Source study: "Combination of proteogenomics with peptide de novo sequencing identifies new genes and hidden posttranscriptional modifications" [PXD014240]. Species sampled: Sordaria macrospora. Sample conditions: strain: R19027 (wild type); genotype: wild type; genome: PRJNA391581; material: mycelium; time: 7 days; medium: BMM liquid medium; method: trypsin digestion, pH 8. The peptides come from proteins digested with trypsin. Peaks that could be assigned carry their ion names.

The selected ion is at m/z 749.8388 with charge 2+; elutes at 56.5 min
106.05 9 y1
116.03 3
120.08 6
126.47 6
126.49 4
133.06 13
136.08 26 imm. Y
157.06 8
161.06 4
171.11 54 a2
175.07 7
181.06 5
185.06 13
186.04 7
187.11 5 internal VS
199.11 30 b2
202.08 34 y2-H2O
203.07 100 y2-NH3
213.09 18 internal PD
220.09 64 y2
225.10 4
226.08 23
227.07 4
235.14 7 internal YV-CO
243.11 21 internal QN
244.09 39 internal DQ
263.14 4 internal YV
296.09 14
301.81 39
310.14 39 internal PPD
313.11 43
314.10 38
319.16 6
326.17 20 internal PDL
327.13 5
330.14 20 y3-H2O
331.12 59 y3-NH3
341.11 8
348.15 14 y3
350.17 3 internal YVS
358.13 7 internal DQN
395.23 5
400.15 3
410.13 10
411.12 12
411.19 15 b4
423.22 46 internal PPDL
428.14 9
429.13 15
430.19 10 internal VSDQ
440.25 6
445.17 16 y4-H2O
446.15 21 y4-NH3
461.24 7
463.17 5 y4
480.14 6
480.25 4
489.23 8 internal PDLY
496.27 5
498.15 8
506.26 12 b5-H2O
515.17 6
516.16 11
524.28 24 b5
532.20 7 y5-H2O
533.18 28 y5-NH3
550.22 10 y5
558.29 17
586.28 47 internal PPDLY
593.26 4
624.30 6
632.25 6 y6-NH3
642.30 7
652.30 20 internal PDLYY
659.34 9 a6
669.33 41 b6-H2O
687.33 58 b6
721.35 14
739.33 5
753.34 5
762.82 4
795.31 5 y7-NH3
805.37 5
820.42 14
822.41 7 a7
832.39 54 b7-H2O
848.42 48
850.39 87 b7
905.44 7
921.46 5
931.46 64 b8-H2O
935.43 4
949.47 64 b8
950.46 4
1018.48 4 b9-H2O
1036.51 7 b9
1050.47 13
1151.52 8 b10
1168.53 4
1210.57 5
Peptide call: TPPDLYYVSDQNS - near certain, 99%
Modifications: none; Elemental formula: C66H95N15O25; Calculated monoisotopic mass: 1497.6624 Da; Precursor error: +0.5 ppm; Explained intensity: 70%; Bonds covered: 10 of 12; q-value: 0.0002; Source protein: Uncharacterized protein (SMACR_09044, A0A8S8ZI06); Position in protein: 1393-1405; Observed mass: 1497.663 Da; Specificity: one end was not made by the enzyme